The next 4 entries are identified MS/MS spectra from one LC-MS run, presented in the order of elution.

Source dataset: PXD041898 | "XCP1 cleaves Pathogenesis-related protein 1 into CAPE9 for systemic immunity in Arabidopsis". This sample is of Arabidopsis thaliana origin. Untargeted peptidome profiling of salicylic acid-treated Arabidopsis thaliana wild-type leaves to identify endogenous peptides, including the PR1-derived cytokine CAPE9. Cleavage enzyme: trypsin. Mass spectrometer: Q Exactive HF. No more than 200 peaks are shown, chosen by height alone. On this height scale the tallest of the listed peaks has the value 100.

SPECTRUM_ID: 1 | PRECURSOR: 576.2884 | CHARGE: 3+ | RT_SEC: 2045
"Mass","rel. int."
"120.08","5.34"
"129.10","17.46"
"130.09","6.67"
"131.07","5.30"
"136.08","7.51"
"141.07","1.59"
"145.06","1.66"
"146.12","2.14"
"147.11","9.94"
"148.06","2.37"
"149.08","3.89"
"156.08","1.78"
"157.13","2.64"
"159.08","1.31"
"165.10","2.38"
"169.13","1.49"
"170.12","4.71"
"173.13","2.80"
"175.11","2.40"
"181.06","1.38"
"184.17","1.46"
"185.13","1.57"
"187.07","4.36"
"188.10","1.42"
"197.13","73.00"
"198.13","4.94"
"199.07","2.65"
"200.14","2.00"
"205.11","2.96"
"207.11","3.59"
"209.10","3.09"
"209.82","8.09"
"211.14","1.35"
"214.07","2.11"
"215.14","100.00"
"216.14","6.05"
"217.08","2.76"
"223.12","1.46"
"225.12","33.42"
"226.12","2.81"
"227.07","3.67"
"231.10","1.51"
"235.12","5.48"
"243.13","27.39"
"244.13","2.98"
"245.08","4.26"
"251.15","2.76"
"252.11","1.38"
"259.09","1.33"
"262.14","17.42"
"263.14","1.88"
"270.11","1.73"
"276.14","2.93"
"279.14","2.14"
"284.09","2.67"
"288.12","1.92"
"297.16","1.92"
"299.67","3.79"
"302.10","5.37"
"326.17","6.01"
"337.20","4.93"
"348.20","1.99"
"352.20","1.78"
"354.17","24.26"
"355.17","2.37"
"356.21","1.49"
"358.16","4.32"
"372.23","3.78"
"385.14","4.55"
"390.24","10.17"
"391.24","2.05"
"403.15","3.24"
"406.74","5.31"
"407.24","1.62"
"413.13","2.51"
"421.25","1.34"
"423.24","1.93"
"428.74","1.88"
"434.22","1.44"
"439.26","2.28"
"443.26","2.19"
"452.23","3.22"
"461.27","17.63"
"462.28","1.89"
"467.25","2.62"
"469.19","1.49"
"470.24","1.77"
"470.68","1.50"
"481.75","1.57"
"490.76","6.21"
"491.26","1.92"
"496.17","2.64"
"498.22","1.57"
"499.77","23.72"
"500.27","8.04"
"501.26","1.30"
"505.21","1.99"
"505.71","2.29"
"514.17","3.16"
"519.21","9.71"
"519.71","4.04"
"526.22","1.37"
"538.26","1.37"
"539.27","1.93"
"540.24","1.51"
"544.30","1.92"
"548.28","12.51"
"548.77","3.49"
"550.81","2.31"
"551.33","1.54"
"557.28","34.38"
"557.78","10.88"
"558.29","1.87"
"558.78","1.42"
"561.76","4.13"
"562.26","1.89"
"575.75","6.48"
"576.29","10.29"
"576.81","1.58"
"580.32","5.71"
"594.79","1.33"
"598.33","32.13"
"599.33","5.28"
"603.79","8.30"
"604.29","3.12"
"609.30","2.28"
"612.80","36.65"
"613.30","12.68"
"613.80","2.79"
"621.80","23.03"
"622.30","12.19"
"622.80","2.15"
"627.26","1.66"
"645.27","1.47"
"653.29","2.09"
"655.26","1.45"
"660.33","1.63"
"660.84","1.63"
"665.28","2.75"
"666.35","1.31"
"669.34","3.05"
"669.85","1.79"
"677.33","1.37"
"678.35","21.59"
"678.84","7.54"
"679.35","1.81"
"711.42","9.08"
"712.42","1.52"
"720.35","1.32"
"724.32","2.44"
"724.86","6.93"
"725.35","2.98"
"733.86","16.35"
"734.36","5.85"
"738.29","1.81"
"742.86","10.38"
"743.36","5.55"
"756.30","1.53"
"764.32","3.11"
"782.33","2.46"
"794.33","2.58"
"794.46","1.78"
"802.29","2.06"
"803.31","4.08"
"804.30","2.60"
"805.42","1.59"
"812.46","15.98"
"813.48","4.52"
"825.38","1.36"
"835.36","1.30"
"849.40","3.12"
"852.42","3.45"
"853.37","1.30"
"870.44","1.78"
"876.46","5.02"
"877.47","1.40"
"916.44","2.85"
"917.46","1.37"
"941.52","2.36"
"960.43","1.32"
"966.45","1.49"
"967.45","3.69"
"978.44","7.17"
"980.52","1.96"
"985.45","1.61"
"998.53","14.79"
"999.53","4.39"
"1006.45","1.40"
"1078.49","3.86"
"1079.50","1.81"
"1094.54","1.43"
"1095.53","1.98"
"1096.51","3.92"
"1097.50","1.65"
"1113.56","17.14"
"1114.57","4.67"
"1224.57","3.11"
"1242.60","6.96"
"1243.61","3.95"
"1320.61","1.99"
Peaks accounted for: y1 +K 147.11; y2 +D 262.14; y3 +K 390.24; y4 +A 461.27; y5 +H 598.33; y5++ 299.67; y6 +I 711.42; y6++ 356.21; y7 +T 812.46; y7++ 406.74; y8 +E 941.52; y9 +G 998.53; y9++ 499.77; y10 +D 1113.56; y10++ 557.28; y11 +E 1242.60; y11++ 621.80; y12++ +L 678.35; y13++ +E 742.86; b2 +EI 243.13; y1-H2O 129.10; y1-NH3 130.09; y2-H2O 244.13; y3-H2O 372.23; y4-H2O 443.26; y5-H2O 580.32; y7-H2O 794.46; y9-H2O 980.52; y9-H2O++ 490.76; y10-H2O 1095.53; y10-H2O++ 548.28; y11-H2O 1224.57; y11-H2O++ 612.80; y12-H2O++ 669.34; y13-H2O++ 733.86; b2-H2O 225.12; b3-H2O 354.17; b4-H2O 467.25; b13-NH3++ 724.86; a2 215.14; internal GE-CO 159.08; internal GE 187.07; internal AK 200.14; internal HA 209.10; internal ED-CO 217.08; internal ED-H2O 227.07; internal ET 231.10; internal ED 245.08; internal IH 251.15; internal GET-H2O 270.11; internal EDG-H2O 284.09; internal GET 288.12; internal EDG 302.10; internal HAK 337.20; internal TIH 352.20; internal LED 358.16; internal DGET 403.15; internal TIHA 423.24; internal HAKD 452.23; a2 M+1 216.14; y2 M+1 263.14; b3-H2O M+1 355.17; y3 M+1 391.24; y7++ M+1 407.24; y4 M+1 462.28; y9++ M+1 500.27; y10-H2O++ M+1 548.77; y10++ M+1 557.78; y5 M+1 599.33; y11-H2O++ M+1 613.30; y11-H2O++ M+2 613.80; y11++ M+1 622.30; y11++ M+2 622.80; y6 M+1 712.42; y13-H2O++ M+1 734.36; y13++ M+1 743.36; y9 M+1 999.53; y10 M+1 1114.57; y11 M+1 1243.61
Top hit: EIELEDGETIHAKDK (99%)
Precursor error: +0.7 ppm | Measured neutral mass: 1725.843 Da | Order not fixed by the main ion series: E1-I2

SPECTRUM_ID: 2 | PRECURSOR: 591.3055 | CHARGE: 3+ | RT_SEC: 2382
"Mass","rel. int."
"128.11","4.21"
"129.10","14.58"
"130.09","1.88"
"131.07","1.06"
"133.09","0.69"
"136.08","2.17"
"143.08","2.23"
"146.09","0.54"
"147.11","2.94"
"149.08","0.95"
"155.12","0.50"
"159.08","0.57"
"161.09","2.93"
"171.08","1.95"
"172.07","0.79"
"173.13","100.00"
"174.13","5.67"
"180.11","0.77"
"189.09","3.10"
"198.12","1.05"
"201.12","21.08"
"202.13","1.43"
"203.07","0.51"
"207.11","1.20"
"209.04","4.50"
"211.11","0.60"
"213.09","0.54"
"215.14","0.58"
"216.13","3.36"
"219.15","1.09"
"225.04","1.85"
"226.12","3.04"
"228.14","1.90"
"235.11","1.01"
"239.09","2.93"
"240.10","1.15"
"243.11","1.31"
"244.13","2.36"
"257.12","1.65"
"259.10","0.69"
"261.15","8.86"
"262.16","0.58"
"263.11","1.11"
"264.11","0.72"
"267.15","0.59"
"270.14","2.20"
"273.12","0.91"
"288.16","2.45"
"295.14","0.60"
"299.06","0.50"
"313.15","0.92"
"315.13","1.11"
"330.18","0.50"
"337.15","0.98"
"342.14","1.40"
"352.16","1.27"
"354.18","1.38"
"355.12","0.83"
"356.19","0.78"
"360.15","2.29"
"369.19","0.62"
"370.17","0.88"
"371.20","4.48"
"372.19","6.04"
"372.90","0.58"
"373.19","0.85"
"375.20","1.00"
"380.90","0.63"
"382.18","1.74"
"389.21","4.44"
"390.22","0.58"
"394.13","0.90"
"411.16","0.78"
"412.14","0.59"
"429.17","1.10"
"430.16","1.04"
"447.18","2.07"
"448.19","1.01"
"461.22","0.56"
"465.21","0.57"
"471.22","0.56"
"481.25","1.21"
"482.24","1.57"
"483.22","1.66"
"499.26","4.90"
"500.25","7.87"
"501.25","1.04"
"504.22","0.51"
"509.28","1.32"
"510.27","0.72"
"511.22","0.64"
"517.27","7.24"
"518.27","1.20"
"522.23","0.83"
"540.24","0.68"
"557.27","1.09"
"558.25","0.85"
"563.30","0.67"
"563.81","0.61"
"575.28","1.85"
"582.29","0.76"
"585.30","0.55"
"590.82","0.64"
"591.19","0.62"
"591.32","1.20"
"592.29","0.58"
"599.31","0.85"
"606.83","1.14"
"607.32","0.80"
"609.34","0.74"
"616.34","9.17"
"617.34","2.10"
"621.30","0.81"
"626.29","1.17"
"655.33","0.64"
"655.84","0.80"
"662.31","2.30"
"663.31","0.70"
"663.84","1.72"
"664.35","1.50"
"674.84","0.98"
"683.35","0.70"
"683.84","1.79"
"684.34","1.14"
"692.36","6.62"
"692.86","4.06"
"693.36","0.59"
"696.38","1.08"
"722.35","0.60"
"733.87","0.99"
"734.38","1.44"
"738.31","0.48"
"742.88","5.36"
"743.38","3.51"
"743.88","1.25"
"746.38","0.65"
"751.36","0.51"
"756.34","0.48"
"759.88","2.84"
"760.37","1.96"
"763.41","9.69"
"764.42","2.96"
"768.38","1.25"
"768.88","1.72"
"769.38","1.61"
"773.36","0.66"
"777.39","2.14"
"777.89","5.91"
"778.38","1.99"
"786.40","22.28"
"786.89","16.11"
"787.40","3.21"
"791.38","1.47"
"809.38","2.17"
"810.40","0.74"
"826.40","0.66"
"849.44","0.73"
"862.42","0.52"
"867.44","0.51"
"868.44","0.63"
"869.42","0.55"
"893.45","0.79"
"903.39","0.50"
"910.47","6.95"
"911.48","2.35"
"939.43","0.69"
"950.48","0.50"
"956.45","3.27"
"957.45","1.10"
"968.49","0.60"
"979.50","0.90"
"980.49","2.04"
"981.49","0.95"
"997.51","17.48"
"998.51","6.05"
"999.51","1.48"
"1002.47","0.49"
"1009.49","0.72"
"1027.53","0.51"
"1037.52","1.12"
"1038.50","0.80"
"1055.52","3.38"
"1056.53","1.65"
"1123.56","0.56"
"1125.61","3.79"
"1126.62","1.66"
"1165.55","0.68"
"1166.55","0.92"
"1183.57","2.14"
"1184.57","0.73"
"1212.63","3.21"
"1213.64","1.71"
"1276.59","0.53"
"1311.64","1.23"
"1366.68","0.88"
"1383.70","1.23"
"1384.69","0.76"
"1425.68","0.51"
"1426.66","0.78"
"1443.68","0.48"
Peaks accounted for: y1 +K 147.11; y2 +N 261.15; y3 +Q 389.21; y4 +Q 517.27; y5 +V 616.34; y6 +F 763.41; y7 +F 910.47; y8 +S 997.51; y8++ 499.26; y9 +K 1125.61; y9++ 563.30; y10 +S 1212.63; y10++ 606.83; y11++ +N 663.84; y13++ +TG 742.88; y14++ +S 786.40; b2 +SL 201.12; b3 +S 288.16; b9 862.42; b10 +F 1009.49; b13 +FVQ 1383.70; b13++ 692.36; y1-H2O 129.10; y1-NH3 130.09; y2-NH3 244.13; y3-H2O 371.20; y3-NH3 372.19; y4-NH3 500.25; y5-NH3 599.31; y6-NH3 746.38; y7-NH3 893.45; y8-H2O 979.50; y8-NH3 980.49; y11-NH3++ 655.33; y13-H2O++ 733.87; y13-NH3++ 734.38; y14-H2O++ 777.39; y14-NH3++ 777.89; b3-H2O 270.14; b13-NH3 1366.68; b13-H2O++ 683.35; b13-NH3++ 683.84; a2 173.13; a10 981.49; prec-H2O+++ 585.30; internal TG 159.08; internal ST-CO 161.09; internal ST-H2O 171.08; internal GN 172.07; internal ST 189.09; internal SK-H2O 198.12; internal SF-CO 207.11; internal SK 216.13; internal VQ 228.14; internal SF 235.11; internal QN 243.11; internal QQ 257.12; internal GNS 259.10; internal FF-CO 267.15; internal TGN 273.12; internal FF 295.14; internal NSK 330.18; internal VQQ 356.19; internal STGN 360.15; internal FVQ 375.20; internal SFF 382.18; internal SFFV 481.25; internal KSFF 510.27; a2 M+1 174.13; b2 M+1 202.13; y2 M+1 262.16; y3-NH3 M+1 373.19; y3 M+1 390.22; y4-NH3 M+1 501.25; y4 M+1 518.27; y9++ M+1 563.81; y10++ M+1 607.32; y5 M+1 617.34; y11-NH3++ M+1 655.84; y11++ M+1 664.35; b13-NH3++ M+1 684.34; b13++ M+1 692.86; b13++ M+2 693.36; y13++ M+1 743.38; y13++ M+2 743.88; y14-NH3++ M+1 778.38; y14++ M+1 786.89; y14++ M+2 787.40; y7 M+1 911.48; y8 M+1 998.51; y8 M+2 999.51; y10 M+1 1213.64; b13 M+1 1384.69
Top hit: SLSTGNSKSFFVQQNK (99%)
Precursor error: +2.6 ppm | Organism: Arabidopsis thaliana | Measured neutral mass: 1770.895 Da | Order not fixed by the main ion series: S1-L2, T4-G5

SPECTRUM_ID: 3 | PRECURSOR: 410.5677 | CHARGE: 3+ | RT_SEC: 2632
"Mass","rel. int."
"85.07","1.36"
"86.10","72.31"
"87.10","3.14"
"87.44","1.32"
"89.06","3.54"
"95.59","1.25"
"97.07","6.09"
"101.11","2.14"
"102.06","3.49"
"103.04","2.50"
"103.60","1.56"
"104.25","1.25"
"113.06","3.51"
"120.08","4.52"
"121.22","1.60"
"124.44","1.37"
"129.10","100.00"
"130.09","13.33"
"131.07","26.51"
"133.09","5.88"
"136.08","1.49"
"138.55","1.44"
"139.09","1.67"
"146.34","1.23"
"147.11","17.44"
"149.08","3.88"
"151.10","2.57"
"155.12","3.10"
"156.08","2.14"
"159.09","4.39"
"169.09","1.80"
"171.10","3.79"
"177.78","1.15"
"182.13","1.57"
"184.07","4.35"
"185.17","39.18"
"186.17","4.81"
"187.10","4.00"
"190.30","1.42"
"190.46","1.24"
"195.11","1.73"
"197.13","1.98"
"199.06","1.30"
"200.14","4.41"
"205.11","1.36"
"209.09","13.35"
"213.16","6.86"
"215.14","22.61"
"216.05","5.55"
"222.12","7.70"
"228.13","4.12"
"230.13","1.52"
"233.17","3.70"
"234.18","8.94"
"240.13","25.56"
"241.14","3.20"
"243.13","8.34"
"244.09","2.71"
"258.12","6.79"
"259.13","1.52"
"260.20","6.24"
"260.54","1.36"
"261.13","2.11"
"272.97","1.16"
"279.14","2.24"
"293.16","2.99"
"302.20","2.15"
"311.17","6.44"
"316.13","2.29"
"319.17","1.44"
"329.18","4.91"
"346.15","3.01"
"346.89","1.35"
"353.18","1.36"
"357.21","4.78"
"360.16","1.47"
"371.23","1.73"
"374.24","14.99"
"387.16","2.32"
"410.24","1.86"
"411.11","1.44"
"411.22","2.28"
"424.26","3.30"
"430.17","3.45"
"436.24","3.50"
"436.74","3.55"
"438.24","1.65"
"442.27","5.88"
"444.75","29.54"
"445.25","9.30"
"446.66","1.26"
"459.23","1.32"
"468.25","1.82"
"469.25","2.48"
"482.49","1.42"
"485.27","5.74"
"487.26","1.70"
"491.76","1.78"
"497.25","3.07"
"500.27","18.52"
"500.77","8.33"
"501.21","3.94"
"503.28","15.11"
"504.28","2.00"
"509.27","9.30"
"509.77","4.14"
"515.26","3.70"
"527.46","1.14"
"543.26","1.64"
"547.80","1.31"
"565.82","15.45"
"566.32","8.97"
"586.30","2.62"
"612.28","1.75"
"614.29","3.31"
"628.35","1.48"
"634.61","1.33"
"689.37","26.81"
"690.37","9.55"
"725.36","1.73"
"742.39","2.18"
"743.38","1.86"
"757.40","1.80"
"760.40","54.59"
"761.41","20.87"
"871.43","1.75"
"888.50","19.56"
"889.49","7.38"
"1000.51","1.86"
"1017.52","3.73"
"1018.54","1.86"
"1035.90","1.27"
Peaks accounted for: y1 +K 147.11; y2 +L 260.20; y3 +N 374.24; y4 +E 503.28; y5 +W 689.37; y6 +A 760.40; y7 +K 888.50; y7++ 444.75; y8++ +E 509.27; y9++ +L 565.82; b2 +VL 213.16; y1-H2O 129.10; y1-NH3 130.09; y3-NH3 357.21; y4-H2O 485.27; y6-H2O 742.39; y6-NH3 743.38; y7-NH3++ 436.24; y8-NH3 1000.51; y8-H2O++ 500.27; a2 185.17; internal KA 200.14; internal LE-CO 215.14; internal NL 228.13; internal AW-CO 230.13; internal LE 243.13; internal EN 244.09; internal AW 258.12; internal EKA-H2O 311.17; internal WE 316.13; internal EKA 329.18; internal LEK 371.23; internal LEKA 442.27; internal AWEN 501.21; internal WENL 543.26; imm. L/I 86.10; imm. K 101.11; imm. E 102.06; imm. W 159.09; imm. L/I M+1 87.10; a2 M+1 186.17; internal AW M+1 259.13; y7-NH3++ M+1 436.74; y7++ M+1 445.25; y8-H2O++ M+1 500.77; y4 M+1 504.28; y8++ M+1 509.77; y9++ M+1 566.32; y5 M+1 690.37; y6 M+1 761.41; y7 M+1 889.49
Top hit: VLEKAWENLK (99%)
Precursor error: -0.2 ppm | Measured neutral mass: 1228.681 Da | Order not fixed by the main ion series: none

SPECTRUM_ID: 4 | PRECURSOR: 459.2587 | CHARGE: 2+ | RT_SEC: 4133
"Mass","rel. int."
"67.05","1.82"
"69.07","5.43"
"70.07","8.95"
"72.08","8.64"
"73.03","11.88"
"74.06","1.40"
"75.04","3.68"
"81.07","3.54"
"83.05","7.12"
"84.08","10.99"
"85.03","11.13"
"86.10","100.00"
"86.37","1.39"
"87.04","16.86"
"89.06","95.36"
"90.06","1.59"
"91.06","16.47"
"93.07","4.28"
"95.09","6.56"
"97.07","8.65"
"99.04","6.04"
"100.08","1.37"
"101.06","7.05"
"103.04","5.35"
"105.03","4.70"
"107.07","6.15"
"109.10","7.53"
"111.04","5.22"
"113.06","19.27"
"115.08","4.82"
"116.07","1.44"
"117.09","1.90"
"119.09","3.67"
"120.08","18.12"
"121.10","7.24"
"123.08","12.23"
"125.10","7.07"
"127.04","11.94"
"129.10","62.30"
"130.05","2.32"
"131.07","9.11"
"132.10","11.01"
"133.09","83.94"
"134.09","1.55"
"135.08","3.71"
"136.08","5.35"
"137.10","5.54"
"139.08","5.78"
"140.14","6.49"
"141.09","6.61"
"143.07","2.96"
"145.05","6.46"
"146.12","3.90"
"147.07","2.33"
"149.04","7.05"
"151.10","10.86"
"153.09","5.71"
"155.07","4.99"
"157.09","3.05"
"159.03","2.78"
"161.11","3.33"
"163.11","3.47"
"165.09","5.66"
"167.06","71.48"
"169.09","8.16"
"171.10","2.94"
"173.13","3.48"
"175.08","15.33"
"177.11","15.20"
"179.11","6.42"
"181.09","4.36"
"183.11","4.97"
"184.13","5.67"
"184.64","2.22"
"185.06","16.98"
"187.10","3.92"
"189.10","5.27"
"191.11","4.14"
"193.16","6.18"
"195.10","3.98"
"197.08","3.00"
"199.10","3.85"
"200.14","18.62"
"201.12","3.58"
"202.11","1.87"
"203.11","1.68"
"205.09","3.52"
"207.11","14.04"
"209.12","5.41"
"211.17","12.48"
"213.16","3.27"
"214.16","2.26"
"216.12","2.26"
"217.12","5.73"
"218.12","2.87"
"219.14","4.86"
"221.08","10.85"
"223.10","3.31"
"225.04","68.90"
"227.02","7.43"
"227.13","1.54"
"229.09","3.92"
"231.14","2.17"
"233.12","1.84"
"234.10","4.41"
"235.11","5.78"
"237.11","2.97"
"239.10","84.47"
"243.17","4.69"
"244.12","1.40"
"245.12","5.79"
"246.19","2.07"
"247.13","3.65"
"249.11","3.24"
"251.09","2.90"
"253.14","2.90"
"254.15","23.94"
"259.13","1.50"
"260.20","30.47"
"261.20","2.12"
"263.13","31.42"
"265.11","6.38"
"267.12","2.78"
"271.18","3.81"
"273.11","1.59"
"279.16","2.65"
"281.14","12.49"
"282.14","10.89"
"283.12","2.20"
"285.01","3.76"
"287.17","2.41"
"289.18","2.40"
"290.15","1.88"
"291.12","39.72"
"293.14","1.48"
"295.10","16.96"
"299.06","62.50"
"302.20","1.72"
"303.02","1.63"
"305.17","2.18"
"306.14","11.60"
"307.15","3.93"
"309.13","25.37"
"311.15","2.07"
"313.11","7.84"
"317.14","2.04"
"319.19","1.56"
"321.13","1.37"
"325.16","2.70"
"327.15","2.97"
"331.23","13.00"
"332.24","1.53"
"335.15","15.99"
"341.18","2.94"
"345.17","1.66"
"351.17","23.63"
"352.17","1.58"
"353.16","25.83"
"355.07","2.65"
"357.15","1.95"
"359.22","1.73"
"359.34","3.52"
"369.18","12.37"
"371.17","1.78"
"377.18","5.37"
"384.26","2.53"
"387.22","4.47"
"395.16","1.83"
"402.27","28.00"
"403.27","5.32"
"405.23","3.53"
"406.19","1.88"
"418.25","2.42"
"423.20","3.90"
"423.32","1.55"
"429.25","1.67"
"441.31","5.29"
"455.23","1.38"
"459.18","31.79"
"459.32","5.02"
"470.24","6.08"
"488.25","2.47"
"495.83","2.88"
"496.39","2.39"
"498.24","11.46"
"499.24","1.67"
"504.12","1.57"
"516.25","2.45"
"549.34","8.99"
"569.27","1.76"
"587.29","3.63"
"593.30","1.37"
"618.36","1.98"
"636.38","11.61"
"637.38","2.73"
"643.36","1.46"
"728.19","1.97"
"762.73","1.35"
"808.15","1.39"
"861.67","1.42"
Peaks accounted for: y1 +I 132.10; y2 +K 260.20; y3 +A 331.23; y4 +A 402.27; y5 +F 549.34; y6 +S 636.38; b3 +[Gln->pyro-Glu]-QGI 282.14; b4 +S 369.18; b5 +F 516.25; b6 +A 587.29; y2-NH3 243.17; y4-H2O 384.26; y6-H2O 618.36; b4-H2O 351.17; b5-H2O 498.24; b6-H2O 569.27; a3 254.15; a4 341.18; a5 488.25; imm. K-NH3 84.08; imm. L/I 86.10; imm. F 120.08; y2 M+1 261.20; y3 M+1 332.24; b4-H2O M+1 352.17; y4 M+1 403.27; b5-H2O M+1 499.24; y6 M+1 637.38
Top hit: [Gln->pyro-Glu]-QGISFAAKI (99%)
Precursor error: +1.1 ppm | Measured neutral mass: 916.503 Da | Order not fixed by the main ion series: Q1-I3